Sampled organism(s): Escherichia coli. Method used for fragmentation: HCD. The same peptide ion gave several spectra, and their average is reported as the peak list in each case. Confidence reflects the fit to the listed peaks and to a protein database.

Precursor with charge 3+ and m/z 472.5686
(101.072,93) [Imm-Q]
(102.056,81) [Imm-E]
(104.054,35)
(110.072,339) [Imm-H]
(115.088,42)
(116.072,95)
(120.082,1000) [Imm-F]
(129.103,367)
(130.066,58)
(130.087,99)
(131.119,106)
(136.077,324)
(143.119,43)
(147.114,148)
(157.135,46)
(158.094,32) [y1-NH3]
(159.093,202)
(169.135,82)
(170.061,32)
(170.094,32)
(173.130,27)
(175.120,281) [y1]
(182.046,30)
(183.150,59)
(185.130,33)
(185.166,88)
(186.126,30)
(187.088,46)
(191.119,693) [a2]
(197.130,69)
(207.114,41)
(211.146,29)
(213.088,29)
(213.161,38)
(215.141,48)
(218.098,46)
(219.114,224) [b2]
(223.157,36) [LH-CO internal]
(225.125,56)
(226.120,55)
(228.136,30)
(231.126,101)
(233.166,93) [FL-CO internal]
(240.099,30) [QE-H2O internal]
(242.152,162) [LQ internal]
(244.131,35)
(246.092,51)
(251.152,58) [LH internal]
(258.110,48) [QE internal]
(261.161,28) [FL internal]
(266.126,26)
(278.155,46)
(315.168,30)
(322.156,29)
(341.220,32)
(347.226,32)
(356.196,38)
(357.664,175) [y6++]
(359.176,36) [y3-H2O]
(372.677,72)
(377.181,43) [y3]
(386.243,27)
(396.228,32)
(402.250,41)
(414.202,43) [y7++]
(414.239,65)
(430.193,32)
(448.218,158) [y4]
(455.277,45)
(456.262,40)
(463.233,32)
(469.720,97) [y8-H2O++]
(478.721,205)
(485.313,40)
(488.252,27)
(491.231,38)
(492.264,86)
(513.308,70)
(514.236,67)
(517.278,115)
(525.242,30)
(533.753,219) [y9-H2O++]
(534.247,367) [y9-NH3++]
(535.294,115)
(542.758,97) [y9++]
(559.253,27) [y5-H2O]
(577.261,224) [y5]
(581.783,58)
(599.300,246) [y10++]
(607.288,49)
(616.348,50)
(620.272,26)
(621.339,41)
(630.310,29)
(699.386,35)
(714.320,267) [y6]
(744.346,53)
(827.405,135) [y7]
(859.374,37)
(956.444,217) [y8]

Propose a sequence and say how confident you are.
AFLQELHEASDR [0.99]

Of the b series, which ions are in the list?
b2.

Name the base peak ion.
Peak at m/z 120.082, assigned Imm-F: the immonium ion of phenylalanine.

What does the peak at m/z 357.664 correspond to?
The signal at m/z 357.664 is annotated y6++: the last 6 residues (HEASDR), charge 2+.